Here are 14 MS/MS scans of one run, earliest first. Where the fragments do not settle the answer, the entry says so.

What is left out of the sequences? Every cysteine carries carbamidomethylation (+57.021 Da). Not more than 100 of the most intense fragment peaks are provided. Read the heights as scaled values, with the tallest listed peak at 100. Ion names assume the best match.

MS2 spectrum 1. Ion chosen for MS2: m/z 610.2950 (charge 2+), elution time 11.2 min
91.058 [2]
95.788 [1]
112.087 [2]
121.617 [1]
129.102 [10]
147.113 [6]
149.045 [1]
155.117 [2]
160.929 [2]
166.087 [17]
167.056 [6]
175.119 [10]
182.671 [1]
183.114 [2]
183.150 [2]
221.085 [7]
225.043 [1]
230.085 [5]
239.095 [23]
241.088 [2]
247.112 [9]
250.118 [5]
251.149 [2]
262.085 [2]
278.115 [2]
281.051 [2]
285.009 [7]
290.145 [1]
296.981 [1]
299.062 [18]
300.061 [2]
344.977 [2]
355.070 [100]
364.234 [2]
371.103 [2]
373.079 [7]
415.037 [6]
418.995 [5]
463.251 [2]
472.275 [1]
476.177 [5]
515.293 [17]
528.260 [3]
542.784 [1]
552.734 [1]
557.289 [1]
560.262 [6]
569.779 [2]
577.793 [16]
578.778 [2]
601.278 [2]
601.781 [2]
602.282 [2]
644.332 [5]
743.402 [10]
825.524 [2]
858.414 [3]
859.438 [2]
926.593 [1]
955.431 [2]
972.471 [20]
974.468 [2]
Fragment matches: {"y8": 972.471, "y4": 515.293, "prec-CH4SO^2": 577.793, "y6": 743.402, "y1": 175.119, "b2": 247.112, "y9^2": 560.262, "y5": 644.332, "b4": 476.177, "y9-CH4SO^2": 528.260, "prec-NH3^2 M+2": 602.282, "b2-CH4SO": 183.114, "y8-NH3": 955.431, "imm(R-NH3)": 112.087, "prec-NH3^2 M+1": 601.781, "prec-NH3^2": 601.278, "y2": 290.145}
Match: VM[+15.9949]NDVEPKDR isolated at M+1
Confidence in the match: 99%

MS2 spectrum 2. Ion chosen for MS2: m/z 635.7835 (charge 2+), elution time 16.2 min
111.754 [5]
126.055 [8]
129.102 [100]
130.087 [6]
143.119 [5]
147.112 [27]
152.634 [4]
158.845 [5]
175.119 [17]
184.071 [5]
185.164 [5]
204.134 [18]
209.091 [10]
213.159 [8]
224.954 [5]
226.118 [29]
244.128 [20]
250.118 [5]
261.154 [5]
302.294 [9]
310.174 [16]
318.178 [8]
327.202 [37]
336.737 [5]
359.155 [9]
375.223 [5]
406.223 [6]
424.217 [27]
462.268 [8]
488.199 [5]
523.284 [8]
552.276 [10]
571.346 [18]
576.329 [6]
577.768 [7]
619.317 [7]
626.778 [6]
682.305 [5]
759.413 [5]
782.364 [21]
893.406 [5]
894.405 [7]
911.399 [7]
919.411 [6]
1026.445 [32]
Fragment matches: {"y1-H2O": 129.102, "y9": 1026.445, "b2-H2O": 226.118, "y1": 147.112, "y7": 782.364, "b2": 244.128, "y2": 204.134, "y5": 552.276, "b3": 359.155, "y3": 318.178, "y10^2": 577.768, "y8": 911.399, "y8-H2O M+1": 894.405, "prec-NH3^2": 626.778, "y1-NH3": 130.087, "b4": 488.199, "y8-H2O": 893.406}
Match: DKDETESFNGK isolated at M+1
Confidence in the match: 99%

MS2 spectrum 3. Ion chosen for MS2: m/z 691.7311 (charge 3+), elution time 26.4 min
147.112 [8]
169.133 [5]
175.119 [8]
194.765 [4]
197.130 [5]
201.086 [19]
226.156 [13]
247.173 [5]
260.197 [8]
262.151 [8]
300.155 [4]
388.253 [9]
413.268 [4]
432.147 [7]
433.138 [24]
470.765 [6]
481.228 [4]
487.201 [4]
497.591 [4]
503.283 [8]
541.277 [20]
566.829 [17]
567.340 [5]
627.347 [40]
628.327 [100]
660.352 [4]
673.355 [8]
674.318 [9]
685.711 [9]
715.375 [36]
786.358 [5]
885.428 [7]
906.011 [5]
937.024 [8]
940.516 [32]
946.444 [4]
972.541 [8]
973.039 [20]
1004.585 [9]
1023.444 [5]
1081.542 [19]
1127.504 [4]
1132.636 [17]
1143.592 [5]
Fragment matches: {"y6": 715.375, "y8": 940.516, "y18^2 M+1": 973.039, "b11": 1132.636, "b11^2": 566.829, "prec-NH3^3": 685.711, "b10": 1004.585, "y18^2": 972.541, "y2": 262.151, "y17^2": 937.024, "y1": 175.119, "y8^2": 470.765, "b17^2": 906.011}
Match: KAGIRPPQGVQPKPVQESR isolated at M+1
Confidence in the match: 90%

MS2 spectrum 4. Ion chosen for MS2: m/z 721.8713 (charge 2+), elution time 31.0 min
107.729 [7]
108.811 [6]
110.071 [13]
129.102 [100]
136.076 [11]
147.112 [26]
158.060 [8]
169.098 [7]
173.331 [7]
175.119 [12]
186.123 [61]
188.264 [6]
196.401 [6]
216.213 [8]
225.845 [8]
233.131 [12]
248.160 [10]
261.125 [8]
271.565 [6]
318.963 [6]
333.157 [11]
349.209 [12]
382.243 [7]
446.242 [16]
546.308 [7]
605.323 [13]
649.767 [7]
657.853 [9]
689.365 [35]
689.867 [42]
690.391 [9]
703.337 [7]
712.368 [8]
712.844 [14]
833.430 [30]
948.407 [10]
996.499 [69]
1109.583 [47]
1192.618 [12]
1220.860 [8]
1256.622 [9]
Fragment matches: {"y1-H2O": 129.102, "y9": 996.499, "b2": 186.123, "y10": 1109.583, "y8": 833.430, "y1": 147.112, "b4": 446.242, "y6": 605.323, "internal M[+15.9949]I-CO": 233.131, "y11-CH4SO": 1192.618, "y3": 349.209, "imm(Y)": 136.076, "b3": 333.157, "y2": 248.160, "y11": 1256.622, "internal M[+15.9949]I": 261.125, "prec-H2O^2": 712.368, "b2-NH3": 169.098, "b4-CH4SO": 382.243}
Match: GKM[+15.9949]IYLDNAATTK isolated at M+1
Confidence in the match: 99%

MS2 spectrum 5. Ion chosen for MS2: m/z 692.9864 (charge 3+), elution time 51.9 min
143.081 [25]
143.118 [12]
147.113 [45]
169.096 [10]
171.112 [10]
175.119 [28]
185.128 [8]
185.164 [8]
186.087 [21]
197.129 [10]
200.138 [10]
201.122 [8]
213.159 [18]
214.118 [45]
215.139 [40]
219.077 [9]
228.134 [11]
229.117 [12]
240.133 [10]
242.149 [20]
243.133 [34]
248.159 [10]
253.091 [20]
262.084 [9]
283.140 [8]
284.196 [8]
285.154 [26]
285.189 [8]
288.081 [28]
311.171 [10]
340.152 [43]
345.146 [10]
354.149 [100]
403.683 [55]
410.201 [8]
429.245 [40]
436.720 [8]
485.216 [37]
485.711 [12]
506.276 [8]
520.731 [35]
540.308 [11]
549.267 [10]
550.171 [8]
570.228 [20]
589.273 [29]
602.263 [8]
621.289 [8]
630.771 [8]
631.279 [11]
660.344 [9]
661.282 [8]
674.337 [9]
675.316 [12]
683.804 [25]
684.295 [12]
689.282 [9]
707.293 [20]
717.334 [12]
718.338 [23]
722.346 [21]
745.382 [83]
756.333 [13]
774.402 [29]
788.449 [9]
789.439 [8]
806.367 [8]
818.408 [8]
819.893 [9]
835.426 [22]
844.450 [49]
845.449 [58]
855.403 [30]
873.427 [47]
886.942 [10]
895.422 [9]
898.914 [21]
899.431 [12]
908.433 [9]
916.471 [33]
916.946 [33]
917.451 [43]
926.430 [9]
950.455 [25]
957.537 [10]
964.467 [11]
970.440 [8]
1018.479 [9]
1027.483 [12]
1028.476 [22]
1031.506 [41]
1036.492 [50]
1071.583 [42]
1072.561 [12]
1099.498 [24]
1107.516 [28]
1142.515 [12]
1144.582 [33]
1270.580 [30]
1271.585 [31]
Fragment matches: {"b6^2": 354.149, "b7^2": 403.683, "y9": 1036.492, "y8": 873.427, "y1": 147.113, "y4": 429.245, "b8^2": 485.216, "b9^2": 520.731, "y11 M+1": 1271.585, "y11": 1270.580, "y5": 589.273, "y10": 1107.516, "internal GVQ": 285.154, "y6 M+1": 718.338, "b6": 707.293, "b5": 570.228, "b2": 253.091, "y6": 717.334, "b11^2 M+1": 631.279, "b6-H2O^2": 345.146, "y2-H2O": 200.138, "b6-H2O": 689.282, "b11^2": 630.771, "b7": 806.367, "internal PNA": 283.140, "y2-NH3": 201.122, "b10^2": 602.263}
Match: HDVMSHVYAYGVQCPNAK isolated at M+1
Confidence in the match: 99%

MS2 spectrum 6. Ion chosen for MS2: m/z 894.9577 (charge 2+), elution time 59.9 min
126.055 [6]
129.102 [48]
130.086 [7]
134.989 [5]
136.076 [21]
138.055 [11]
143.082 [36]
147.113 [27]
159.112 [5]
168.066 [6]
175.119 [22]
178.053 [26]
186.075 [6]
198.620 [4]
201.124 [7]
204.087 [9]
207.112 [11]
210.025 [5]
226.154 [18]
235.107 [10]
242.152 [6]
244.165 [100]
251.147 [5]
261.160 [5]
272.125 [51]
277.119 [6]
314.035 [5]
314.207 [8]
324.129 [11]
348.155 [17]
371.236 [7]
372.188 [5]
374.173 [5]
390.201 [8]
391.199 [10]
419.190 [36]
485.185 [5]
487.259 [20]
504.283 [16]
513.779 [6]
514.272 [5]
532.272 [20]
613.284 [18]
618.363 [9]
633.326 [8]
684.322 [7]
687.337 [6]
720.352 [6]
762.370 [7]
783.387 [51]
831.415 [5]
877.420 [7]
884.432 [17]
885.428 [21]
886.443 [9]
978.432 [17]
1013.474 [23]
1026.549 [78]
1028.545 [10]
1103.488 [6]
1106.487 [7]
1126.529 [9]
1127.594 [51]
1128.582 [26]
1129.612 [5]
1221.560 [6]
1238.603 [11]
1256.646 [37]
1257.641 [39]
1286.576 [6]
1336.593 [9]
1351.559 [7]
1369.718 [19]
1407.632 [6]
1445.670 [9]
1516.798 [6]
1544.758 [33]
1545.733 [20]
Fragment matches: {"y2": 244.165, "y9": 1026.549, "y10": 1127.594, "b3": 272.125, "y1-H2O": 129.102, "y11 M+1": 1257.641, "y11": 1256.646, "b4": 419.190, "b2": 143.082, "b14": 1544.758, "y1": 147.113, "b5": 532.272, "y12": 1369.718, "y2-H2O": 226.154, "internal PEEEK": 613.284, "internal AEF": 348.155, "a5": 504.283, "y11-H2O": 1238.603, "a4": 391.199, "b13": 1445.670, "internal EFL": 390.201, "internal PEEEKA": 684.322, "b7": 762.370, "y1-NH3": 130.086, "internal EF": 277.119, "y9^2": 513.779, "y13": 1516.798, "internal FL": 261.160, "internal PEEE": 485.185, "b5-H2O": 514.272}
Match: AAEFLETPEEEKAVPK isolated at M+1
Confidence in the match: 99%

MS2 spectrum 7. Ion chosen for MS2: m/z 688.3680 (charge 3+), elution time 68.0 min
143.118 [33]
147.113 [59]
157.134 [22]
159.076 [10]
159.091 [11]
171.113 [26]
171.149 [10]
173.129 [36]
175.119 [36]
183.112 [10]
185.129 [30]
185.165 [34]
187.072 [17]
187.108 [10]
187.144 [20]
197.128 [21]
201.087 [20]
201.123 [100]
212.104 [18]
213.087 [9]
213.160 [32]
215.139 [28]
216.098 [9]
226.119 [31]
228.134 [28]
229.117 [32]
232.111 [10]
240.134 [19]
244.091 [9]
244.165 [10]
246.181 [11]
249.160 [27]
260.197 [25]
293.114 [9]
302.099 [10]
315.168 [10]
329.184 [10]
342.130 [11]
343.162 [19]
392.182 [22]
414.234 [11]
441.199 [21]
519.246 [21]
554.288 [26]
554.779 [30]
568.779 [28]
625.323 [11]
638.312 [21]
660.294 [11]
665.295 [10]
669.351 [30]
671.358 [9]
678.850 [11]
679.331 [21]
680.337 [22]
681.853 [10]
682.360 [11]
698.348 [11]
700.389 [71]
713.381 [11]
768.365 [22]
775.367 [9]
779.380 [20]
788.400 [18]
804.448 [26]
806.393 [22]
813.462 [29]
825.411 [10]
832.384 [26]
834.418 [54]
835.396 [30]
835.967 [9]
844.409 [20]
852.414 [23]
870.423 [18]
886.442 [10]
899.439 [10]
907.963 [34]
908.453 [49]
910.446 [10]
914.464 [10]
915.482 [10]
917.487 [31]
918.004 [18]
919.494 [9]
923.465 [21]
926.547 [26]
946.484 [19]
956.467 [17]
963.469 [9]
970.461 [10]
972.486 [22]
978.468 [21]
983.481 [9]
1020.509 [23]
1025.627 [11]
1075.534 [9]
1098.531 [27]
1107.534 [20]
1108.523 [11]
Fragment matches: {"a2": 201.123, "y6": 700.389, "y1": 147.113, "b2": 229.117, "y15^2": 917.487, "y7": 813.462, "b9^2": 568.779, "y8": 926.547, "y2": 260.197, "b14^2": 852.414, "b3": 392.182, "b6-H2O": 768.365, "b8^2": 519.246, "internal PDEV": 441.199, "b13-NH3^2": 779.380, "internal PDE": 342.130, "b10^2": 625.323, "prec-NH3^3": 682.360, "y9": 1025.627, "b11^2": 681.853, "y14^2": 835.967}
Match: DLYEKHHNVILPDEVLK isolated at M+1
Confidence in the match: 99%

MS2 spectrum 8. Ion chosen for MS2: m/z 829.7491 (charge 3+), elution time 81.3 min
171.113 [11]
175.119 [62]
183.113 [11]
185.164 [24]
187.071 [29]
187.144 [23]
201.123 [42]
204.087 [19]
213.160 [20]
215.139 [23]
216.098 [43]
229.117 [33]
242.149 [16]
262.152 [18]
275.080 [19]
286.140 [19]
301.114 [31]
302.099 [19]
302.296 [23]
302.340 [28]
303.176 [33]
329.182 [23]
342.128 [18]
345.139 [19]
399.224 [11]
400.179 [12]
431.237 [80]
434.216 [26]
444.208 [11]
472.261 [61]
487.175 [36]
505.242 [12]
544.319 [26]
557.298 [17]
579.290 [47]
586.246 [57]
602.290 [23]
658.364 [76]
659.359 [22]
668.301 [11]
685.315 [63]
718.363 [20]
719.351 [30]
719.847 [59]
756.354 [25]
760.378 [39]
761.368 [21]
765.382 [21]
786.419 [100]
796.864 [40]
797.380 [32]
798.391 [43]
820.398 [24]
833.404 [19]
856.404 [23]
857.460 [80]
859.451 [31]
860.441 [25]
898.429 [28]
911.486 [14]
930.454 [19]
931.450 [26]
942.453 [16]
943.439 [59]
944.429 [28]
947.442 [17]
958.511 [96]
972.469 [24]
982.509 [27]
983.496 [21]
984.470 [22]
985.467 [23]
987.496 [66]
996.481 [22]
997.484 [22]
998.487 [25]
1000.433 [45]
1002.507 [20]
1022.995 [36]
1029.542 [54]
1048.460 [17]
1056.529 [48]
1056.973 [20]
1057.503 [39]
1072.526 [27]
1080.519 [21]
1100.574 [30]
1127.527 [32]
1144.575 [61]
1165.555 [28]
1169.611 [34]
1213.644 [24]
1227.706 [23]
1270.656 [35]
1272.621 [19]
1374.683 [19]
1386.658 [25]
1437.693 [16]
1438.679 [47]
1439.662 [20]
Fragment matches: {"y14^2": 786.419, "y1": 175.119, "y5": 579.290, "a2": 201.123, "y18^2": 1022.995, "y21-H2O^2": 1169.611, "b2": 229.117, "b10": 1072.526, "b9-NH3": 998.487, "y17^2": 972.469, "b9-H2O": 997.484, "b18^2": 1002.507, "y2": 262.152}
Match: EVIVTDQETGESKTYLIPYGSR isolated at M+2
Confidence in the match: 65%
Other candidates: none of these (35%)

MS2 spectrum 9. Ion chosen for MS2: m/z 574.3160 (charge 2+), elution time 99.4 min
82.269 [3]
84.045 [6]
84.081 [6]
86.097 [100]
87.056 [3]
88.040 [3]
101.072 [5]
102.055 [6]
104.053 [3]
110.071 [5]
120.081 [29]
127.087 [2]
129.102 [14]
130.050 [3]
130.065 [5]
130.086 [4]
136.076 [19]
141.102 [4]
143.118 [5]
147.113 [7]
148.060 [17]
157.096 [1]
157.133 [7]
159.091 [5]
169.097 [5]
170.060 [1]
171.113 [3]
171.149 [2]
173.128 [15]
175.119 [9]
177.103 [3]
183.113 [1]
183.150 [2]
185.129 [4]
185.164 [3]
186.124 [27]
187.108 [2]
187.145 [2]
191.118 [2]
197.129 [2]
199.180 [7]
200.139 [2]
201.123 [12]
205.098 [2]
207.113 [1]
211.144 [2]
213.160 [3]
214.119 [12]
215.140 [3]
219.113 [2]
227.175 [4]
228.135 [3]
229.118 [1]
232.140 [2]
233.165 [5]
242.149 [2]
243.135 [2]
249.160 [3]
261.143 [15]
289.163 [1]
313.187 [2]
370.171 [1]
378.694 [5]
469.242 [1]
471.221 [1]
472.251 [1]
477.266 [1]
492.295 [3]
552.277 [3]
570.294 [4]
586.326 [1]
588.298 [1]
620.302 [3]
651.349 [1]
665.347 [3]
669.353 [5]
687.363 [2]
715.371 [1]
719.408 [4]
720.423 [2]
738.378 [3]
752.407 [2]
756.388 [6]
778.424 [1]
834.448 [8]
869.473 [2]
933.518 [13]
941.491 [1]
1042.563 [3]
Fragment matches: {"imm(L/I)": 86.097, "imm(F)": 120.081, "a2": 186.124, "y8": 933.518, "b2": 214.119, "y1": 175.119, "y7": 834.448, "internal LG-CO": 143.118, "a1": 87.056, "imm(D)": 88.040, "y4": 492.295, "internal NL": 228.135, "internal LG": 171.113, "y2": 232.140, "internal NL-CO": 200.139, "b3": 313.187}
Match: NVVDNLFLGR isolated at M+1
Confidence in the match: 55%
Other candidates: none of these (45%)

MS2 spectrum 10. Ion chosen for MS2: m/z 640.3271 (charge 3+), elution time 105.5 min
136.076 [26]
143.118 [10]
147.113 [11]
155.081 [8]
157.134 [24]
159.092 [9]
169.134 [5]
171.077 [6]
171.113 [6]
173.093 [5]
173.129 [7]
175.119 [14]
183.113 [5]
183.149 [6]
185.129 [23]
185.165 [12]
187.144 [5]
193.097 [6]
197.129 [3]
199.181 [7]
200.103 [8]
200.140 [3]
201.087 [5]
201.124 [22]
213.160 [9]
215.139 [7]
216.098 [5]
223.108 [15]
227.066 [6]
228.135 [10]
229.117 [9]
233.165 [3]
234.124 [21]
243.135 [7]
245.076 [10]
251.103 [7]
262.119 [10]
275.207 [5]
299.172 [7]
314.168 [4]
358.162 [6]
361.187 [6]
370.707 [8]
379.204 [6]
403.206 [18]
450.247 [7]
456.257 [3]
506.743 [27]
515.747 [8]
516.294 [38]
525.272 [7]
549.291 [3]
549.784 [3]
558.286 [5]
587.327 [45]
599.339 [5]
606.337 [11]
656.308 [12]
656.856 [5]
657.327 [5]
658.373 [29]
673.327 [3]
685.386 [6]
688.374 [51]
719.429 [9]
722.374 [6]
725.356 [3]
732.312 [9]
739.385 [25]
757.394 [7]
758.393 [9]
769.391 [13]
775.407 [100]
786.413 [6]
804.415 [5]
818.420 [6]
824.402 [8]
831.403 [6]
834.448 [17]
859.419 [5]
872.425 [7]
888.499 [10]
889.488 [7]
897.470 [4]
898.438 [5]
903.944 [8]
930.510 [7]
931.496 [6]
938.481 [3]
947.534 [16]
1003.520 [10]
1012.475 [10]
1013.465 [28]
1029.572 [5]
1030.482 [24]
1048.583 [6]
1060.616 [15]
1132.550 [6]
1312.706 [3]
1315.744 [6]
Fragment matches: {"y7": 775.407, "y6": 688.374, "y5": 587.327, "y4": 516.294, "b9-NH3": 1013.465, "b9-H2O^2": 506.743, "b9": 1030.482, "internal AL-CO": 157.134, "internal AL": 185.129, "internal IS": 201.124, "y3": 403.206, "y1": 175.119, "b7-NH3": 769.391, "b6-NH3": 656.308, "internal AV-CO": 143.118, "internal ED": 245.076, "y8": 888.499, "b9-H2O": 1012.475, "internal LN": 228.135, "y9": 1003.520, "internal DI": 229.117, "b14^2": 758.393, "b9^2": 515.747, "internal TA-H2O": 155.081, "b2": 200.103, "internal IS-CO": 173.129, "y7-H2O": 757.394, "b16^2": 872.425, "internal IE-CO": 215.139, "b3": 299.172, "b5-NH3": 525.272, "internal IE": 243.135, "b7": 786.413, "internal AV": 171.113, "y7-H2O^2": 379.204, "internal ED-H2O": 227.066, "y10": 1132.550, "internal IED": 358.162, "internal TA": 173.093, "b12-H2O^2": 657.327, "b8-NH3": 898.438, "internal IS-H2O": 183.113, "b6": 673.327, "internal LN-CO": 200.140}
Match: QAVKDMIEDISTALNNR isolated at M+1
Confidence in the match: 99%

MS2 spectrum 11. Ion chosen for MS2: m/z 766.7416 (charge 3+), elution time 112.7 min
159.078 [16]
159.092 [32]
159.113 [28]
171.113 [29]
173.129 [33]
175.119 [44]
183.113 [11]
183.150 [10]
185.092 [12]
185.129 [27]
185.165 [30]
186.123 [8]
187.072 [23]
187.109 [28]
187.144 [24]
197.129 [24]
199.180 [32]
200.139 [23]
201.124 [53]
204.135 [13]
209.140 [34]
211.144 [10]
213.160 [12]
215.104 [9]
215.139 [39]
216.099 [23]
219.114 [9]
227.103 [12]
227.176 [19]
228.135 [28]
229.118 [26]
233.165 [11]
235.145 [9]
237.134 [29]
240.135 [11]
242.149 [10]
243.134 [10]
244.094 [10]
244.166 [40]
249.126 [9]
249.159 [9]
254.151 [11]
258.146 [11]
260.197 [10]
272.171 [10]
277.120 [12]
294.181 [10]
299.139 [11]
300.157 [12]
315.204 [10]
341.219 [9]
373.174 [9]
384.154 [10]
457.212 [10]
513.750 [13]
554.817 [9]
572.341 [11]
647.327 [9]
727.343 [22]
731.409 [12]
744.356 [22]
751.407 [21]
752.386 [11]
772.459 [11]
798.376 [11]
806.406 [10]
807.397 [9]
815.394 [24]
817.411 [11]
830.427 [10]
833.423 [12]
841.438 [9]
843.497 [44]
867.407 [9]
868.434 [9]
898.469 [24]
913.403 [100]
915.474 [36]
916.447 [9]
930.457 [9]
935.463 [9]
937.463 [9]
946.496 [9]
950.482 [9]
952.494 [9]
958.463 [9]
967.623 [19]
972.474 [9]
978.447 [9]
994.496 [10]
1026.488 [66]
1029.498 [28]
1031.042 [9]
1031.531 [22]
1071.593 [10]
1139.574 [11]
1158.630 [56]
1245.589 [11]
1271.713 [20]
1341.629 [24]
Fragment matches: {"b8": 913.403, "b9": 1026.488, "y11": 1158.630, "y8": 843.497, "y2": 244.166, "a2": 209.140, "b2": 237.134, "b12": 1341.629, "b6": 727.343, "y12": 1271.713, "b9^2": 513.750, "internal ADL": 300.157, "b7": 798.376, "b10": 1139.574, "y7": 772.459, "y5": 572.341, "y10": 1071.593, "y3": 315.204, "b8^2": 457.212, "y19^2": 1031.042}
Match: HVLDDFADLLSDIATVEKAPK isolated at M+1
Confidence in the match: 99%

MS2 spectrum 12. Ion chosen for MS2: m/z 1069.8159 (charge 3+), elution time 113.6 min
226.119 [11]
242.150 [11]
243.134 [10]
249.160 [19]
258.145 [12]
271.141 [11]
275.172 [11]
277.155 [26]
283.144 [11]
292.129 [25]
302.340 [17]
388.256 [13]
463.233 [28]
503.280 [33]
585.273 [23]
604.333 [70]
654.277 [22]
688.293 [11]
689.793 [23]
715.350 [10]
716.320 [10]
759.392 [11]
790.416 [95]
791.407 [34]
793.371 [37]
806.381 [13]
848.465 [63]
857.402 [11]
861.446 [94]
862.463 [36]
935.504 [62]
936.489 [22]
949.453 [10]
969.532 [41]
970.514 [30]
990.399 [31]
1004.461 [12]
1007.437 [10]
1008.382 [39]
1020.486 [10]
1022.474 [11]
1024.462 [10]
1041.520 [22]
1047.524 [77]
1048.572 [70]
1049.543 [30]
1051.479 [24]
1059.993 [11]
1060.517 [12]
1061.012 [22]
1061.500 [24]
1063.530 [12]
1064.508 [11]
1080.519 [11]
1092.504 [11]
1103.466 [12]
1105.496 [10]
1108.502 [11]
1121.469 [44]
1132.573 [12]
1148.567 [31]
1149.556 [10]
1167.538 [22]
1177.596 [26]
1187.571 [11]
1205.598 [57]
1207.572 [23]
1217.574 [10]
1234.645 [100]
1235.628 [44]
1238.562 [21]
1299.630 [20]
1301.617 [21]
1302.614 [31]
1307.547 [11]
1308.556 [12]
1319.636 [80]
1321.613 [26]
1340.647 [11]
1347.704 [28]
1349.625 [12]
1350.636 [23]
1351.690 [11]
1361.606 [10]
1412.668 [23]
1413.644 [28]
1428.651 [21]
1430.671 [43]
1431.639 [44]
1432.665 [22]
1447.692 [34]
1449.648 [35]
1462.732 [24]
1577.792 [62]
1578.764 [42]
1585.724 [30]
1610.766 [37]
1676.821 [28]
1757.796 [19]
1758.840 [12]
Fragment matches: {"y6": 790.416, "y7": 861.446, "y11": 1319.636, "y8": 1047.524, "y5": 604.333, "y10": 1205.598, "b11": 1121.469, "y12-NH3": 1430.671, "b10": 1008.382, "y13": 1610.766, "y12": 1447.692, "y4": 503.280, "b10-H2O": 990.399, "y9": 1148.567, "y11-NH3": 1302.614, "y11-H2O": 1301.617, "y14": 1757.796, "y3": 388.256, "b13 M+1": 1308.556, "y2-NH3": 258.145, "b11-H2O": 1103.466, "internal ALG": 242.150, "y2": 275.172, "y10-H2O": 1187.571, "b13": 1307.547, "y12-H2O^2": 715.350}
Match: TGDDANSEFALGEAAFYQNGTWAWTDLQK isolated at M+1
Confidence in the match: 99%

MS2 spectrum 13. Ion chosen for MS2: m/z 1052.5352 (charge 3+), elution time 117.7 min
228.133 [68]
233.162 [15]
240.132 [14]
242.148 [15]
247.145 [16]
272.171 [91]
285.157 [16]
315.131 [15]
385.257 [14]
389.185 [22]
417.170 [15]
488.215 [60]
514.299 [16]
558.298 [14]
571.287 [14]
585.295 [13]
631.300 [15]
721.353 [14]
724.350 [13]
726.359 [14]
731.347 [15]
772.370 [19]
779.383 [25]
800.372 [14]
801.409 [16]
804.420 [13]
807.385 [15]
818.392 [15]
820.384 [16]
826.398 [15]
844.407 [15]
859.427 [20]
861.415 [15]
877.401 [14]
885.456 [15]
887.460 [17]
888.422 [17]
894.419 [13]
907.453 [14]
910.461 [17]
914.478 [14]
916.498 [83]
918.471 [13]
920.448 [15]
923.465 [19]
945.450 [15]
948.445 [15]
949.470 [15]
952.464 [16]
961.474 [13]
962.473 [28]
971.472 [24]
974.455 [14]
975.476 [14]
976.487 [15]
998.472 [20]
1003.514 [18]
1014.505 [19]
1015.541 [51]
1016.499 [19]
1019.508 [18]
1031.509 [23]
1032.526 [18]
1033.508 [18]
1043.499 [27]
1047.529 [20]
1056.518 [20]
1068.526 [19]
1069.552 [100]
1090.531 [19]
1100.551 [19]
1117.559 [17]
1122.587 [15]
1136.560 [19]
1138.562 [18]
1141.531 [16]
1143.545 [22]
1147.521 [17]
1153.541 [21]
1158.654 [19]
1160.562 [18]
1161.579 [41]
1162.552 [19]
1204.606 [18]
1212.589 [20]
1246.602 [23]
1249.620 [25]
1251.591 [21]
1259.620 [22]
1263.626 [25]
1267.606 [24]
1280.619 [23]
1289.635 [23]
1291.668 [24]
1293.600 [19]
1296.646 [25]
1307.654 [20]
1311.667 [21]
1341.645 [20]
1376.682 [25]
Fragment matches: {"y2": 272.171, "y8": 916.498, "y9": 1015.541, "b24^2": 1263.626, "y24-NH3^2": 1280.619, "y11-H2O": 1289.635, "internal VGTM": 389.185, "b17^2": 859.427, "y11": 1307.654, "b18^2": 923.465, "b22-H2O^2": 1138.562, "y4": 514.299, "b2": 247.145, "y3": 385.257, "y18^2": 975.476, "b5-H2O": 558.298}
Match: FVVETADAEIKAAGSDLQYEVGTMIEIPR isolated at M+3
Confidence in the match: 75%
Other candidates: none of these (25%)

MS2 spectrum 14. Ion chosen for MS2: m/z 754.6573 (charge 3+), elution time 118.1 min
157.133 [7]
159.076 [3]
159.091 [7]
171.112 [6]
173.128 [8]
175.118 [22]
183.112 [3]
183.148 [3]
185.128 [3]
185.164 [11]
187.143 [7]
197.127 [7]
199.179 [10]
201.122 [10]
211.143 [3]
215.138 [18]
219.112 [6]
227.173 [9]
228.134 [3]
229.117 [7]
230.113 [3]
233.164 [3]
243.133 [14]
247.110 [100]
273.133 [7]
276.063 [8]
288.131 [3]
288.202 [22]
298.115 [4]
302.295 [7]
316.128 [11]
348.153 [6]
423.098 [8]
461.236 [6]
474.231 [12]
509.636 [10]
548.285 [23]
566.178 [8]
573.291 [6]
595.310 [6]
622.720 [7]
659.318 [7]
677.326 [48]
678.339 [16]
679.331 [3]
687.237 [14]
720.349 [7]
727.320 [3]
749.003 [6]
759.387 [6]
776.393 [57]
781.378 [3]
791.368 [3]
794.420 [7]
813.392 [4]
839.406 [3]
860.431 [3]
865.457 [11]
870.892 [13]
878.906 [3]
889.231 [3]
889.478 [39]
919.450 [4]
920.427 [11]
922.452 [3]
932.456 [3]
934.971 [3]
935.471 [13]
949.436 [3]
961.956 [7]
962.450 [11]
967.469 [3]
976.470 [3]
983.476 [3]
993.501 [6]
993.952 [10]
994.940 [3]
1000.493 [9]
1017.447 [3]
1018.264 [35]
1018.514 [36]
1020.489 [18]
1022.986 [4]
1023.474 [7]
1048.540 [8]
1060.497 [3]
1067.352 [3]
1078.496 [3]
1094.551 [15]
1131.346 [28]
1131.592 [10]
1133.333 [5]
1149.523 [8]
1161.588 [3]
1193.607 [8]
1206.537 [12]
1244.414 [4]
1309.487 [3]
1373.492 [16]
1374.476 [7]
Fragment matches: {"y6": 776.393, "y5": 677.326, "y7": 889.478, "y8": 1018.514, "b8": 1018.264, "b9": 1131.346, "y4": 548.285, "y2": 288.202, "y1": 175.118, "b11": 1373.492, "y14^2": 870.892, "y15^2": 920.427, "y16-CH4SO^2 M+1": 962.450, "y9": 1131.592, "y16^2": 993.952, "b3": 423.098, "b2": 276.063, "y5-H2O": 659.318, "y16-CH4SO^2": 961.956, "y13^2": 813.392, "b9-CH4SO": 1067.352, "b7": 889.231, "b11-CH4SO": 1309.487}
Match: CDM[+15.9949]VDDDELLELVEMEIR plus a sodium ion in place of a proton (+21.982 Da), site not determined
Confidence in the match: 90%

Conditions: The digestion used trypsin.